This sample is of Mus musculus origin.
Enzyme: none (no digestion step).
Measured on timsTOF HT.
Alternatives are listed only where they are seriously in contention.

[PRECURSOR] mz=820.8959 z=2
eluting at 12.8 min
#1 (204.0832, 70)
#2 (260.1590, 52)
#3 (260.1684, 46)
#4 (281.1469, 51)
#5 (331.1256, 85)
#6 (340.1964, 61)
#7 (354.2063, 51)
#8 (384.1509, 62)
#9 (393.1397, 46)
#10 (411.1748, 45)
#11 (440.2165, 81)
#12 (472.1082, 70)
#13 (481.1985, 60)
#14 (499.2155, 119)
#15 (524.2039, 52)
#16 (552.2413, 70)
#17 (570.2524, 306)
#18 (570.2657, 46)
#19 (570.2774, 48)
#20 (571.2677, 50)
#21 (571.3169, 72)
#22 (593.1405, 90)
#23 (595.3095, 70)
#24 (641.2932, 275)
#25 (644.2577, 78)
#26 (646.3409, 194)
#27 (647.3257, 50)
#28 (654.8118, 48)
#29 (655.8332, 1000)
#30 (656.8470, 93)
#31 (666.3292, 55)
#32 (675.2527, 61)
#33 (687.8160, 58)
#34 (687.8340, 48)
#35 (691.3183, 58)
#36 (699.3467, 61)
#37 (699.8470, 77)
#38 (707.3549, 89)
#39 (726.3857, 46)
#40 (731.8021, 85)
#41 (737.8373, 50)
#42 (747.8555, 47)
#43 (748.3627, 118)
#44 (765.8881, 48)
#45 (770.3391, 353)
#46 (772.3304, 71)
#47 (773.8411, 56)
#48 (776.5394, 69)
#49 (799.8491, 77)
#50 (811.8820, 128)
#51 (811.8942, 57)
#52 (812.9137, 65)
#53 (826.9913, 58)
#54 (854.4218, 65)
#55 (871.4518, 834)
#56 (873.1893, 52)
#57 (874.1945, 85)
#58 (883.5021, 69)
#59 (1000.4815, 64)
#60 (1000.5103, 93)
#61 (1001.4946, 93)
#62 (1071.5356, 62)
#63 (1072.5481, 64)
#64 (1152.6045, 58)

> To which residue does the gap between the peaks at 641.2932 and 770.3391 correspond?
Spacing 129.0459 -> glutamate (E), residue mass 129.0426.

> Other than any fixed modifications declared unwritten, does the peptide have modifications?
No reportable modification.

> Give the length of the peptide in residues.
Peptide length = 17 residues.

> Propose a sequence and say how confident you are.
#1 GDASPAAAEPGAKEELQ, 99%

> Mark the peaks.
* 260.1590 = y2
* 331.1256 = b4
* 440.2165 = internal-PAAAE
* 481.1985 = b6-H2O
* 499.2155 = b6
* 552.2413 = b7-H2O
* 570.2524 = b7
* 641.2932 = b8
* 646.3409 = y5
* 647.3257 = y13-NH3^2+
* 655.8332 = y13^2+
* 691.3183 = b15^2+
* 699.3467 = y14^2+
* 699.8470 = y14^2+ 13C
* 747.8555 = b16^2+
* 770.3391 = b9
* 811.8820 = precursor-H2O^2+
* 854.4218 = y8-NH3
* 871.4518 = y8
* 1000.4815 = y9
* 1071.5356 = y10
* 1072.5481 = y10 13C

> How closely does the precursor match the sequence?
Taking 820.8917 as the calculated m/z, the error equals +5.1 ppm.

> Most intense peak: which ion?
You are looking at y13^2+ at m/z 655.8332, which corresponds to the last 13 residues (PAAAEPGAKEELQ), charge 2+.